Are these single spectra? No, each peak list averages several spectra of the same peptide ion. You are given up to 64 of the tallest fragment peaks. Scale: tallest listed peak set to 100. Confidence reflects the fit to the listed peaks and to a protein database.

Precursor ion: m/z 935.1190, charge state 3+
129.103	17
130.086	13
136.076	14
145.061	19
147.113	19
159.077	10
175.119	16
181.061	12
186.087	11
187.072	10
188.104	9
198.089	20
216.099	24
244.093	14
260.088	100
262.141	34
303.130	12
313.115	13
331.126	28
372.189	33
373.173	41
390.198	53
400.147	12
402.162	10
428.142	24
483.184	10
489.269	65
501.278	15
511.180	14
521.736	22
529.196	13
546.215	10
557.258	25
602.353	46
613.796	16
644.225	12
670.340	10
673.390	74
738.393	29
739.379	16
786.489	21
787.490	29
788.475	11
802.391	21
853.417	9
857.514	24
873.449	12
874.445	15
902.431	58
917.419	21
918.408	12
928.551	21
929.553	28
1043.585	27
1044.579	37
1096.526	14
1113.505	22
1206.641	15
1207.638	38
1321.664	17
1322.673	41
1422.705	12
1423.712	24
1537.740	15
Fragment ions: a1 145.06, y1 175.12, y4 501.28, y7-CH4SO 738.39, y7 802.39, y8-CH4SO 853.42, y8 917.42, y8 isotope 918.41, y11-CH4SO 1096.53
Call: [Carboxymethyl]-NMITGAAQMDGAILVVAATDGPM[Oxidation]PQTR (prob. 60%)

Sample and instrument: This one is from Escherichia coli. The spectra were recorded with HCD fragmentation.